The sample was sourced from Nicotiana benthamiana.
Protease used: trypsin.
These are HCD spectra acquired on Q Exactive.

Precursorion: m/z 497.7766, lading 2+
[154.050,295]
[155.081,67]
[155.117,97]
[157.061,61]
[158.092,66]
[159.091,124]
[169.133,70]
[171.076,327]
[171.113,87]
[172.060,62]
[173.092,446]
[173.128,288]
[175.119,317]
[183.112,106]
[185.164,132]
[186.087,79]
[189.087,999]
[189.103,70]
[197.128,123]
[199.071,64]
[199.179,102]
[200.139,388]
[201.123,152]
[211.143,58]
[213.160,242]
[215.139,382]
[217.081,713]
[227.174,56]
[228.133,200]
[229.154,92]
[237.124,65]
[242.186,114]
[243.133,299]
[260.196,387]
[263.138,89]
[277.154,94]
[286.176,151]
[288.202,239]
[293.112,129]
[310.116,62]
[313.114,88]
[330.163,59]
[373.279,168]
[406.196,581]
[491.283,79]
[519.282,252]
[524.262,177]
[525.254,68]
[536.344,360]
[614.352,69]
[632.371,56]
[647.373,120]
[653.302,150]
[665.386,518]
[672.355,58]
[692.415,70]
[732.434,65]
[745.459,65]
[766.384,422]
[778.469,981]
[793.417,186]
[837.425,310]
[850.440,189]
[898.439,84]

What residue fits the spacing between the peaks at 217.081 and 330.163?
Subtraction gives 113.082, which matches the residue mass of leucine or isoleucine (L/I) (113.084).

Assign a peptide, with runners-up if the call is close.
SEIEYLLK, probability 99%

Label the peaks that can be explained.
a2 189.087
b2-H2O 199.071
b2 217.081
y2-H2O 242.186
y2 260.196
b3 330.163
y3 373.279
internal IEY 406.196
internal IEYL 519.282
y4 536.344
y5-H2O 647.373
y5 665.386
y6 778.469

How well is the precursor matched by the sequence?
Using the theoretical m/z of 497.7764, one obtains an error of +0.4 ppm.

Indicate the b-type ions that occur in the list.
b2 and b3.

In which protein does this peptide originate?
Ribulose bisphosphate carboxylase small subunit, chloroplastic (rbcS, A0A0S4IJL0), residues 85 to 92; it is shared, with other genes numbering 1.